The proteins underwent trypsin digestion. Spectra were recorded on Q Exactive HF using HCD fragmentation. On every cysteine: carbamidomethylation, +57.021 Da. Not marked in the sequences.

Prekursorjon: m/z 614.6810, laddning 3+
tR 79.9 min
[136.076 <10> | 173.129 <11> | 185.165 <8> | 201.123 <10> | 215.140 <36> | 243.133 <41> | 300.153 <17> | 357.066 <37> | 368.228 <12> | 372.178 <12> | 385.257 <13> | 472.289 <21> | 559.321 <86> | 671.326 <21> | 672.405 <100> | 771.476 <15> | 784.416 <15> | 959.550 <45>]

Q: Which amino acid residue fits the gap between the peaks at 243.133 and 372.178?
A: Peak-to-peak difference 129.045; matches glutamate (E), residue mass 129.043.

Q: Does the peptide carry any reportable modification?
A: The answer is no.

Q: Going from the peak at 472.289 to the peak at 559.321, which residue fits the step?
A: Spacing 87.032 -> serine (S), residue mass 87.032.

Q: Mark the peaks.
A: 385.257 is y3 +PIR, 472.289 is y4 +S, 559.321 is y5 +S, 672.405 is y6 +L, 771.476 is y7 +V, 959.550 is y9 +TS, 243.133 is b2 +LE, 372.178 is b3 +E, 671.326 is b6 +IAD, 784.416 is b7 +L, 368.228 is y3-17, 215.140 is a2, 173.129 is internal VT-28, 201.123 is internal VT

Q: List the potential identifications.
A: LEEIADLVTSVLSSPIR 99%

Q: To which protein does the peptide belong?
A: Serine/threonine-protein phosphatase 4 regulatory subunit 3B (PPP4R3B, Q5MIZ7), residues 142 to 158.

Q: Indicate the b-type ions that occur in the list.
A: b2, b3, b6 and b7.

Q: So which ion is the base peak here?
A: The peak at m/z 672.405 belongs to y6, i.e. the last 6 residues (LSSPIR), charge 1+.